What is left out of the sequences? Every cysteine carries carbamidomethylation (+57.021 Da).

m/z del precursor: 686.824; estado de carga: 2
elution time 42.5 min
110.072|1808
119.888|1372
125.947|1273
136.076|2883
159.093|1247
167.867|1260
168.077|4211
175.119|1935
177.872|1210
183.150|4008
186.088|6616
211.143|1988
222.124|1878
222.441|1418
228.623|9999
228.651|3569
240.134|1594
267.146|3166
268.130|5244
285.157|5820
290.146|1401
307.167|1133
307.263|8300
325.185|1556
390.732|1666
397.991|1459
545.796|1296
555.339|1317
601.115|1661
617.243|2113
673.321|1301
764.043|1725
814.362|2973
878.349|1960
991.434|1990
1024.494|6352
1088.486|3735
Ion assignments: y4 617.243, y6 +NF 878.349, y7 +L 991.434, y8 +P 1088.486, b2 +QG 186.088, b3 +V 285.157, y8-64 1024.494, b2-18 168.077, b3-18 267.146, b3-17 268.130, internal PLN 325.185, imm. Y 136.076
Rank 1: QGVPLNFYCM[+15.9949]K (99%)
Calculated monoisotopic mass: 1371.6315 Da; Order not fixed by the main ion series: Q1-G2, N6-F7, Y8-K11

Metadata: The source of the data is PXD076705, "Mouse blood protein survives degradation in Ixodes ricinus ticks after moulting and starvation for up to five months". The sample under study is from Ixodes ricinus. Conditions of this sample: material: whole tick protein extract (pooled ticks). Protease: trypsin. MS/MS on Q Exactive HF, fragmentation by HCD.